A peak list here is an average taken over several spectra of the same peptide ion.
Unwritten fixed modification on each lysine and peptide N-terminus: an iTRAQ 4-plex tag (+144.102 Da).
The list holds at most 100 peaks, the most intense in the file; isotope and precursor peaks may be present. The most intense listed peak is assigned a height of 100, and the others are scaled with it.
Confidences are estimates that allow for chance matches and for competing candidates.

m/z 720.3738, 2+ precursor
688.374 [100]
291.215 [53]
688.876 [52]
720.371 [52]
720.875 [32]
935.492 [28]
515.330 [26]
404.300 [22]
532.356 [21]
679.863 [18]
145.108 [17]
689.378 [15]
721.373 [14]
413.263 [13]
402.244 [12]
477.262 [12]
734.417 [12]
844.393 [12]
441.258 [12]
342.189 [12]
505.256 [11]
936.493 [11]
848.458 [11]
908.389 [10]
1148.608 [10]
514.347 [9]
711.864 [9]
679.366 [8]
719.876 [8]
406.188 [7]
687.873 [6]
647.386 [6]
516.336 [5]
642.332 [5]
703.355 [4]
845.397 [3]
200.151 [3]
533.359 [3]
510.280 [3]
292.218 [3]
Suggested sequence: M(+15.99)NVSNSDQIK - high
Molecular formula: C53[13C]6H102N16[15N]2O21S | Monoisotopic mass: 1438.7330 Da | Matched intensity: 89% | Cleavages seen: 9 of 9 | Stretches of unproven order: none
Peaks accounted for:
- 145.108: tag ion
- 291.215: y1
- 292.218: y1 isotope
- 342.189: b2-CH4SO
- 404.300: y2
- 406.188: b2
- 441.258: b3-CH4SO
- 477.262: a3
- 505.256: b3
- 514.347: y3-H2O
- 515.330: y3-NH3
- 516.336: y3-NH3 isotope
- 532.356: y3
- 533.359: y3 isotope
- 642.332: b5-CH4SO
- 647.386: y4
- 688.374: prec-CH4SO++
- 688.876: prec-CH4SO++ isotope
- 689.378: prec-CH4SO++ 2nd isotope
- 711.864: prec-NH3++
- 720.371: prec++
- 720.875: prec++ isotope
- 721.373: prec++ 2nd isotope
- 734.417: y5
- 844.393: b7-CH4SO
- 845.397: b7-CH4SO isotope
- 848.458: y6
- 908.389: b7
- 935.492: y7
- 936.493: y7 isotope
- 1148.608: y9

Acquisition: The sample was prepared from Plasmodium falciparum. Peptide fragmentation: HCD.